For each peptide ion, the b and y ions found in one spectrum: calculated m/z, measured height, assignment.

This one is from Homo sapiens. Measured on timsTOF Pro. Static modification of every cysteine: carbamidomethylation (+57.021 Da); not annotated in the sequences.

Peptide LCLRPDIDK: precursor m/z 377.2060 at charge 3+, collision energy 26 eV
372.206 783 y6^2
490.251 823 y4
587.304 960 y5
743.405 450 y6
755.387 999 b6
856.489 509 y7

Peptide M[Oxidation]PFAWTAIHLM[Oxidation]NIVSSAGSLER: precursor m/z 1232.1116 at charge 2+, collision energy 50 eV
245.095 631 b2
392.164 561 b3
417.246 535 y3
463.201 447 b4
561.299 377 y5
719.368 999 y7
750.328 96 b6
806.400 430 y8
821.365 193 b7
934.449 88 b8
1018.553 692 y10
1184.592 526 b10
1392.715 96 y13

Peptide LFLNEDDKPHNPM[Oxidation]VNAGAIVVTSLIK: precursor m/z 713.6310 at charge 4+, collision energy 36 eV
260.197 215 y2
261.160 448 b2
330.718 189 y6^2
373.281 90 y3
374.244 272 b3
460.313 298 y4
472.313 282 y9^2
488.287 42 b4
561.361 833 y5
605.299 125 b10^2
617.329 90 b5
660.429 570 y6
662.320 160 b11^2
716.416 32 y14^2
732.356 135 b6
759.497 999 y7
784.364 176 b13^2
821.963 150 y16^2
833.898 250 b14^2
847.383 263 b7
872.582 413 y8
890.920 166 b15^2
926.438 259 b16^2
943.619 38 y9
954.949 183 b17^2
975.478 128 b8
990.468 42 b18^2
1000.640 144 y10
1047.010 64 b19^2
1071.677 157 y11
1072.531 64 b9
1096.544 90 b20^2
1209.590 74 b10
1296.660 144 b24^2
1323.633 70 b11

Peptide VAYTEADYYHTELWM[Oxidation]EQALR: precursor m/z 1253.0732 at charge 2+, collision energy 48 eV
750.330 428 b7
913.394 357 b8
949.456 714 y7
1191.583 999 y9
1292.630 178 y10
1429.689 178 y11
1443.606 500 b12

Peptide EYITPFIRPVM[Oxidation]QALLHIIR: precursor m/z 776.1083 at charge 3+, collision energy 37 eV
288.203 139 y2
293.113 483 b2
401.287 350 y3
406.197 621 b3
418.279 455 y7^2
507.245 461 b4
538.346 194 y4
608.840 389 b10^2
651.430 283 y5
731.937 222 y12^2
764.514 328 y6
788.479 316 y13^2
835.551 183 y7
838.447 61 b14^2
862.014 255 y14^2
910.540 999 y15^2
961.064 544 y16^2
1017.606 772 y17^2
1099.138 350 y18^2

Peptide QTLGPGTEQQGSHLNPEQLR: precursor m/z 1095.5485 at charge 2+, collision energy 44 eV
400.219 746 b4
416.262 373 y3
642.357 879 y5
655.341 638 b7
756.400 710 y6
1097.522 999 b11
1150.596 120 y10